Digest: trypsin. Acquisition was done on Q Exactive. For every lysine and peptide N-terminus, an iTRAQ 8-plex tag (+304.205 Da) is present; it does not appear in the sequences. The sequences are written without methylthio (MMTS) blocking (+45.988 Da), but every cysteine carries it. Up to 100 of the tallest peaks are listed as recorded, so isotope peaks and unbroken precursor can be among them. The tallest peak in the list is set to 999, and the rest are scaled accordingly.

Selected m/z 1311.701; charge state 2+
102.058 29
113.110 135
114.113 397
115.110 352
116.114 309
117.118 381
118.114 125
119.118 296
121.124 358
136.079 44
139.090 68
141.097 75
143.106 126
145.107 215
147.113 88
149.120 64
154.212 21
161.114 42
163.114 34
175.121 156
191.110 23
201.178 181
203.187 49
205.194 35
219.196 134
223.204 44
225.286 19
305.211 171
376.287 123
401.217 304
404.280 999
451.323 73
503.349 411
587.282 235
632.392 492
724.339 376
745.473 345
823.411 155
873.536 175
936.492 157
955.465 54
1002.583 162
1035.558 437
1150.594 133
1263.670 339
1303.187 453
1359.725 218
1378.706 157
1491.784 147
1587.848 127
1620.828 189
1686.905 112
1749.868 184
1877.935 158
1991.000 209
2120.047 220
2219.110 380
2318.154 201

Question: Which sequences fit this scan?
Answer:
#1 VVELQEELDIDVLVHGEPER | 99%

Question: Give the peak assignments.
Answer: 113.110: tag reporter, 114.113: tag reporter, 115.110: tag reporter, 116.114: tag reporter, 117.118: tag reporter, 118.114: tag reporter, 119.118: tag reporter, 175.121: y1+, 305.211: tag ion, 376.287: a1+, 401.217: y3+, 404.280: b1+, 503.349: b2+, 587.282: y5+, 632.392: b3+, 724.339: y6+, 745.473: b4+, 823.411: y7+, 873.536: b5+, 936.492: y8+, 1002.583: b6+, 1035.558: y9+, 1150.594: y10+, 1263.670: y11+, 1303.187: precursor-NH3++, 1359.725: b9+, 1378.706: y12+, 1491.784: y13+, 1587.848: b11+, 1620.828: y14+, 1686.905: b12+, 1749.868: y15+, 1877.935: y16+, 1991.000: y17+, 2120.047: y18+, 2219.110: y19+

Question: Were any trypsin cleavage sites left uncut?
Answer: No missed sites.